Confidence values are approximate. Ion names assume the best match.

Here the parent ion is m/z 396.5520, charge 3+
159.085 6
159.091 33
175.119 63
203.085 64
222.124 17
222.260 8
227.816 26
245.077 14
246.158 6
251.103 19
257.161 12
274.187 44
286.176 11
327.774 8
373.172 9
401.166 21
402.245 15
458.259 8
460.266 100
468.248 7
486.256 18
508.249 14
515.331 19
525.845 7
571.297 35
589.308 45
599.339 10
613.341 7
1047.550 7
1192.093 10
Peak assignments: 175.119 [y1 +R] | 274.187 [y2 +V] | 460.266 [y3 +W] | 589.308 [y4 +E] | 486.256 [b4] | 599.339 [b5 +L] | 257.161 [y2-NH3] | 222.124 [y3-NH3^2+] | 571.297 [y4-H2O] | 468.248 [b4-H2O] | 458.259 [a4] | 245.077 [DE internal] | 373.172 [KDE internal] | 159.091 [immonium W]
Likeliest peptide: LKDELEWVR (confident, 99%)
Modifications: none
Theoretical neutral mass: 1186.6346 Da
Precursor mass error: -0.4 ppm
Explained intensity: 62%
Bond coverage: 5 of 8
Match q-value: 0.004
Precursor neutral mass: 1186.634 Da
Order not fixed by the main ion series: L1-E4

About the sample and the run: The peptides result from digestion with trypsin. Mass spectrometer used: Orbitrap Exploris 240.